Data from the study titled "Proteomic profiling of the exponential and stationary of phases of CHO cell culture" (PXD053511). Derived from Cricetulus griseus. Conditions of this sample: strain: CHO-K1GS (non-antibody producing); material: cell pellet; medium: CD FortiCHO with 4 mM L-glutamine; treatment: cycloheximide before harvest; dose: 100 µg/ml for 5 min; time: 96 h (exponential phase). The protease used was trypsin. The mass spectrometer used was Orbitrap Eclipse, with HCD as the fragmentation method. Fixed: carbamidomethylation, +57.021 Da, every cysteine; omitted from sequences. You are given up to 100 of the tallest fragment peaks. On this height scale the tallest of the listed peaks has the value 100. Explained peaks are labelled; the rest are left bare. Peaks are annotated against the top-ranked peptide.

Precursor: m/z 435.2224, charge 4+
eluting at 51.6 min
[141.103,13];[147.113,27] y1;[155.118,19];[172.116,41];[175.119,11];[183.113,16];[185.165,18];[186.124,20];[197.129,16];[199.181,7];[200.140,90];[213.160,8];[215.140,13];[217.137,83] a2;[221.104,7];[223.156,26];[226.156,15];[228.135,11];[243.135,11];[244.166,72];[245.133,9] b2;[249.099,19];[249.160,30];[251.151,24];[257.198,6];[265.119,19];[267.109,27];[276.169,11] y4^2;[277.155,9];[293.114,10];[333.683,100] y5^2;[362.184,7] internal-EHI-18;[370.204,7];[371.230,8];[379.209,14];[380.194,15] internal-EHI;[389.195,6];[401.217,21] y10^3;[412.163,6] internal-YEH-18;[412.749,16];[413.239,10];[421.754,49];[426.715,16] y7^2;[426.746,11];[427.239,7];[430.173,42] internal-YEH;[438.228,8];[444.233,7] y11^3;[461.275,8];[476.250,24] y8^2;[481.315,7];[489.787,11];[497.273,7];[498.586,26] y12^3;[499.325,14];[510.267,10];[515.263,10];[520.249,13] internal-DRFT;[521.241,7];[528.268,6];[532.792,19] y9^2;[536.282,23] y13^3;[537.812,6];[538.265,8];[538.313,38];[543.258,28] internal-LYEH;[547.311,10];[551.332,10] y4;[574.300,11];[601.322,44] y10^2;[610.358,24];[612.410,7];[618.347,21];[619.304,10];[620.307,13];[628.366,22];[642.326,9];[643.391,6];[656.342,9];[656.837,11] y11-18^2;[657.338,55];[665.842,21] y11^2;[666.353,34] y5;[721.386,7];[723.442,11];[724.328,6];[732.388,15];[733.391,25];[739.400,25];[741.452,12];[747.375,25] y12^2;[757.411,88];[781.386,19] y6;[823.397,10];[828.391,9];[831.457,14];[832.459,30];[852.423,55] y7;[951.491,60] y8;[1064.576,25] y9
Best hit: MLYEHIVADDRFTK - very high, 99%
Elemental formula: C78H120N20O23S
Theoretical neutral mass: 1736.8556 Da
Precursor mass error: +2.8 ppm
Bonds covered: 11 of 13
Protein match: Terpene cyclase/mutase family member (Lss, G3H8Y0)
Protein positions: 320-333
Observed mass: 1736.860 Da